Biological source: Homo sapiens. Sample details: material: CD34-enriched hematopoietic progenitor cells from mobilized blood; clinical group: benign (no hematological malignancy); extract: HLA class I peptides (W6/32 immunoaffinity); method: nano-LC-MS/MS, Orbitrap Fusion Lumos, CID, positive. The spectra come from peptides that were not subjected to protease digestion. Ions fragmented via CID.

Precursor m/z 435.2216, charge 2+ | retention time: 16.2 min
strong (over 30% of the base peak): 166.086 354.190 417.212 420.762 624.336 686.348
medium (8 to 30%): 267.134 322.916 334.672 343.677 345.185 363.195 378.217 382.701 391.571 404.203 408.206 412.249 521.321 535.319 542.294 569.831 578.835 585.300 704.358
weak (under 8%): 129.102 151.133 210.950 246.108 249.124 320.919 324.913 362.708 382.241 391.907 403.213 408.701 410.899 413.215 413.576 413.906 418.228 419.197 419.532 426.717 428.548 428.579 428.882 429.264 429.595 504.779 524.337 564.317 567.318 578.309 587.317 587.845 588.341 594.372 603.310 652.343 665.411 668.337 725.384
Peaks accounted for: 166.086 y1+ | 246.108 b3+ | 249.124 y2-H2O+ | 267.134 y2+ | 343.677 b8-H2O++ | 354.190 y7-H2O++ | 363.195 y7++ | 382.701 y8-H2O++ | 413.215 b5-H2O+ | 567.318 y5+ | 585.300 b7-H2O+ | 603.310 b7+ | 624.336 y6+ | 686.348 b8-H2O+ | 704.358 b8+ | 725.384 y7+
Match: SGTGKTATF
Reliability: 0.99
Alternatives: n/a
Modifications: none; Bond coverage: 5 of 8; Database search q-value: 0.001; Stretches of unproven order: S1-G2, K5-A7